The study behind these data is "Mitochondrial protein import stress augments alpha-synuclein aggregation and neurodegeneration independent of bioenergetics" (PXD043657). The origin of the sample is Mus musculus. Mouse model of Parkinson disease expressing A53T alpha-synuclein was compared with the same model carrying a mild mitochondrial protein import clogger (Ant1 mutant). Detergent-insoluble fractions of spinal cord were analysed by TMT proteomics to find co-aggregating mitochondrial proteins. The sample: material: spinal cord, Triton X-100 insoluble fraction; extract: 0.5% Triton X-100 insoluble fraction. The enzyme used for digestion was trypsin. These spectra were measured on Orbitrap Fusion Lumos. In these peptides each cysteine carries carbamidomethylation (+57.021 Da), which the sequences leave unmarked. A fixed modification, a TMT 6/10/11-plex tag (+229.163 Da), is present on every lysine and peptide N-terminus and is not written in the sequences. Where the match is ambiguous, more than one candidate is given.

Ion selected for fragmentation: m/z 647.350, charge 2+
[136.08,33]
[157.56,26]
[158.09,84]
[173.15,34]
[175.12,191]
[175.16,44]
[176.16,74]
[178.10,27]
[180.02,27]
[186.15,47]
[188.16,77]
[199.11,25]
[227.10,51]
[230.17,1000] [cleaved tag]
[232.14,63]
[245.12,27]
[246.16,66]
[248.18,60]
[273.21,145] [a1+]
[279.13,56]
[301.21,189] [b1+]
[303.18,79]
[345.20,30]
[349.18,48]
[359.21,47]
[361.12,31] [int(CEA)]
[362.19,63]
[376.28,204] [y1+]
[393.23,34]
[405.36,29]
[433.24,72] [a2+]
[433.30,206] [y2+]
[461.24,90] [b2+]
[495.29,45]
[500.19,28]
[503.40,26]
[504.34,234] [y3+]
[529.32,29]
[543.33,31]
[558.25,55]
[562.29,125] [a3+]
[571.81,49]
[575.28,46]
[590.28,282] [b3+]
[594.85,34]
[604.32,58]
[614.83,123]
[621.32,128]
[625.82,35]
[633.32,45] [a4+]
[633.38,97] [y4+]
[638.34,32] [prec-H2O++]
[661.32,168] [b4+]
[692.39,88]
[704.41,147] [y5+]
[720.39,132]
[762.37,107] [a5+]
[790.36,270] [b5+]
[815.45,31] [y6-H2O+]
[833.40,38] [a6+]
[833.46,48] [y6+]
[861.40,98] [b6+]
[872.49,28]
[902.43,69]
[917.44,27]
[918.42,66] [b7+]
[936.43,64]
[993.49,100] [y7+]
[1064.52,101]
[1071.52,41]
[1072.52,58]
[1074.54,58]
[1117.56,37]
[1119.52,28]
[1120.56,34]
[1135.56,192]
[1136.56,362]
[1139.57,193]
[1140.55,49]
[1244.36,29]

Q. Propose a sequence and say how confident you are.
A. ACEAEAGK
ID confidence: 99%

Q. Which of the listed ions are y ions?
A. y1, y2, y3, y4, y5, y6 and y7.

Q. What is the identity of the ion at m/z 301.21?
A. The peak at m/z 301.21 is the ion b1+, which here means the first residue (A), charge 1+.